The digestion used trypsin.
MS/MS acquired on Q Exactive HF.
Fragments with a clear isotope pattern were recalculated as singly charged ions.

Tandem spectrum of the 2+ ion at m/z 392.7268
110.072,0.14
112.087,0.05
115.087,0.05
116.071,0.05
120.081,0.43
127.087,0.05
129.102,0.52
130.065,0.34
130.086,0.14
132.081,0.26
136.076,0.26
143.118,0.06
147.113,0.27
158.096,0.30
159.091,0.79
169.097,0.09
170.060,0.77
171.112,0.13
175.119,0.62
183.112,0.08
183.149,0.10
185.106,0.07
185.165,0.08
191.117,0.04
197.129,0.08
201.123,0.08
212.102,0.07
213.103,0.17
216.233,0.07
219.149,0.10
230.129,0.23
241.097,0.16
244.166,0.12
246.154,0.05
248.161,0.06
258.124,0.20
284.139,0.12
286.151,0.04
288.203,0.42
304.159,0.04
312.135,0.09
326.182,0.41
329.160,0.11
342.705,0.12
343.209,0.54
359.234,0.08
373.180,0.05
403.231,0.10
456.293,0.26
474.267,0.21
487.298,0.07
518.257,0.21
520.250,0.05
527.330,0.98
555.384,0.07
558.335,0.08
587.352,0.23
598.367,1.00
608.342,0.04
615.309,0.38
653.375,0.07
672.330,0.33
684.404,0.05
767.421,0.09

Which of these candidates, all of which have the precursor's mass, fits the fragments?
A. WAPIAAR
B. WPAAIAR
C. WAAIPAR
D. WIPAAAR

C
How many b and y ions match? 5 for A, 5 for B, 8 for C and 3 for D.

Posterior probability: 99%
Annotated peaks: 175.12 = y(1), 246.15 = y(2), 343.21 = y(3), 456.29 = y(4), 527.33 = y(5), 598.37 = y(6), 258.12 = b(2), 329.16 = b(3), 326.18 = y(3)-NH3, 230.13 = a(2), 112.09 = imm(R-NH3), 159.09 = imm(W)